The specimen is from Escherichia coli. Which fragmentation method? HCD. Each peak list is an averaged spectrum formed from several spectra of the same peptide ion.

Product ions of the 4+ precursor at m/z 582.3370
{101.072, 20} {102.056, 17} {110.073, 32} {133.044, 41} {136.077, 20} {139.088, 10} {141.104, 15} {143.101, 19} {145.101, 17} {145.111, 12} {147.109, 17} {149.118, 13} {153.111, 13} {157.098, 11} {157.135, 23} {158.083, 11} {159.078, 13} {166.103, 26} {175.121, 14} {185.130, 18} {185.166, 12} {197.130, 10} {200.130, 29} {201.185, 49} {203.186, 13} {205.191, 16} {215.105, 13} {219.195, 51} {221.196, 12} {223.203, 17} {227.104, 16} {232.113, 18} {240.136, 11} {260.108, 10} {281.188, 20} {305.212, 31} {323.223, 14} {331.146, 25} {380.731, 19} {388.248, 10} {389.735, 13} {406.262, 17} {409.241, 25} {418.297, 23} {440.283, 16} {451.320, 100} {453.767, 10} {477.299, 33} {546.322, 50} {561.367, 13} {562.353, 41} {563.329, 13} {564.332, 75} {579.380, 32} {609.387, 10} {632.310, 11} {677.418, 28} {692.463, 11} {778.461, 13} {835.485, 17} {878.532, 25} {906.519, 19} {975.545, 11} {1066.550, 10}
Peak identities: 451.320 y(1) +K(itraq8); 579.380 y(2) +Q; 692.463 y(3) +L; 878.532 y(5) +DA; 406.262 b(1) +(itraq8)-T; 477.299 b(2) +A; 564.332 b(3) +S; 677.418 b(4) +I; 778.461 b(5) +T; 835.485 b(6) +G; 906.519 b(7) +A; 1066.550 b(8) +C(cam); 561.367 y(2)-H2O; 562.353 y(2)-NH3; 546.322 b(3)-H2O; 331.146 internal-AC(cam)V; 101.072 imm. Q; 133.044 imm. C(cam); 305.212 intact tag
Top hit: (itraq8)-TASITGAC(cam)VALVDALQK(itraq8)
Probability correct: 99%
PTMs: an iTRAQ 8-plex tag on the N-terminus, carbamidomethylation on C8 and an iTRAQ 8-plex tag on K17
Formula: C87[13C]14H176N26[15N]2O31S
Calculated mass: 2325.3187 Da
Explained intensity: 44%
Bond coverage: 12 of 16
Order not fixed by the main ion series: V9-V12, D13-A14